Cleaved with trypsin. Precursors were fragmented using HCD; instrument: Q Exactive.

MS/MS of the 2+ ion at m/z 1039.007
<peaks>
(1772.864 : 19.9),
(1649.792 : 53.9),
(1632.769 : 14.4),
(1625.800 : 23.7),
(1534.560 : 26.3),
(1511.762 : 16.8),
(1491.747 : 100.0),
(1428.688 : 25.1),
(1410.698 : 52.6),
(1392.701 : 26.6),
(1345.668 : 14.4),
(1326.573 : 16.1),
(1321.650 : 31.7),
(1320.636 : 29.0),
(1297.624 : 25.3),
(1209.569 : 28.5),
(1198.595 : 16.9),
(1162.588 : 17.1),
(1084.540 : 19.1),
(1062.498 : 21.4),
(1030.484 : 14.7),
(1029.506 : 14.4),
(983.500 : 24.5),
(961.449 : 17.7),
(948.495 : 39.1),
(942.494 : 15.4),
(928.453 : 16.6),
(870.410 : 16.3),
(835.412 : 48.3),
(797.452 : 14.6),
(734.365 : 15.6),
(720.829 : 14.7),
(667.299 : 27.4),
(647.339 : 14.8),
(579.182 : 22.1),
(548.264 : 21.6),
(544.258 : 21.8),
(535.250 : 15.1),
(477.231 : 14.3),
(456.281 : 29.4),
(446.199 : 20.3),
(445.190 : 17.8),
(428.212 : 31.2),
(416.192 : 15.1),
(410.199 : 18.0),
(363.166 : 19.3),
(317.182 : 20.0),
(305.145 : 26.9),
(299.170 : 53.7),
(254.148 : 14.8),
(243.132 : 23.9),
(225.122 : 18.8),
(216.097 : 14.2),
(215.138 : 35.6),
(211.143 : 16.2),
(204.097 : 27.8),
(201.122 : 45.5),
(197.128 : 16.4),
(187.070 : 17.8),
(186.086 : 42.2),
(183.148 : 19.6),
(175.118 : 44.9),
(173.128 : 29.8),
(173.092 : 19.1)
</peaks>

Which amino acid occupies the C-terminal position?
Asparagine, written N.

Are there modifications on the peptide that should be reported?
No modification to report.

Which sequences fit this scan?
ELGQPIIMHDYITGGFTAN
Assignment confidence: secure, 99%

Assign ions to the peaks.
186.086 y2-H2O
187.070 y2-NH3
204.097 y2
215.138 a2
216.097 TGG internal
225.122 b2-H2O
243.132 b2
299.170 LGQ internal
305.145 y3
363.166 TGGF internal
410.199 b4-H2O
428.212 b4
667.299 y7
928.453 b17-H2O(2+)
1030.484 precursor-NH3(2+)
1297.624 b11
1326.573 y12
1392.701 b12-H2O
1410.698 b12
1511.762 b13
1625.800 b15
1632.769 y15-NH3
1649.792 y15
1772.864 b16

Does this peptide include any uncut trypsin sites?
None were missed.

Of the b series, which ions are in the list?
b2, b4, b11, b12, b13, b15 and b16.